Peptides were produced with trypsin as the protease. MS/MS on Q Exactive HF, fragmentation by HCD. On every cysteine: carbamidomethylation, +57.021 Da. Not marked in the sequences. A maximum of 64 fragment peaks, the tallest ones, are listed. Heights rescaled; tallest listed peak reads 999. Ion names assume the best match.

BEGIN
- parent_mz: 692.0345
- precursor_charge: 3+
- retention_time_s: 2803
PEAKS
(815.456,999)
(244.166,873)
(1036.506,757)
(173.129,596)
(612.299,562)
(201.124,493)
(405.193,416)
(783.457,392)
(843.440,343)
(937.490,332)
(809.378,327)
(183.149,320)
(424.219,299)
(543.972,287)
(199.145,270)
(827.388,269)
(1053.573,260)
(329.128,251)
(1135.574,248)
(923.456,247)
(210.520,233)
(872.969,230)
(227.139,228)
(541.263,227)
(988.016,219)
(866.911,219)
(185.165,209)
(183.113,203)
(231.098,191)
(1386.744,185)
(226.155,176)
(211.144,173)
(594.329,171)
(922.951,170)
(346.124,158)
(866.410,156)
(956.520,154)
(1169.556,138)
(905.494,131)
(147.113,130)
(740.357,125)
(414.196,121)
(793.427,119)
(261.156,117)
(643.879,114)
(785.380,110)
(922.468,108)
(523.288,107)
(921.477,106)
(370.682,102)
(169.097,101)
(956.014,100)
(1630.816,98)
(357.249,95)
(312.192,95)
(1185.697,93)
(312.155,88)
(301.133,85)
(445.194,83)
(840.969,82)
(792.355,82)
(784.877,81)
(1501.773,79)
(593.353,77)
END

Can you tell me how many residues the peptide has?
18 residues long.

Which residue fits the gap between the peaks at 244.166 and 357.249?
Here the gap is 113.083, a match for leucine or isoleucine (L/I) with its residue mass of 113.084.

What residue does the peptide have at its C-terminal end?
Lysine, i.e. K.

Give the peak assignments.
[(815.456, "y14++"), (244.166, "y2+"), (173.129, "a2+"), (201.124, "b2+"), (783.457, "y14-CH4SO++"), (937.490, "y16++"), (872.969, "y15++"), (227.139, "y2-NH3+"), (988.016, "y17++"), (183.113, "b2-H2O+"), (226.155, "y2-H2O+"), (346.124, "int. TED"), (956.520, "y17-CH4SO++ 13C"), (905.494, "y16-CH4SO++"), (147.113, "y1+"), (643.879, "y11++"), (956.014, "y17-CH4SO++"), (357.249, "y3+"), (312.192, "int. TPL"), (1185.697, "y10+"), (312.155, "b3-H2O+"), (445.194, "b4+"), (840.969, "y15-CH4SO++"), (593.353, "y10++")]

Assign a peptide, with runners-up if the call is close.
1. VTEDPM[Oxidation]VTPLRELGYLPK: 0.99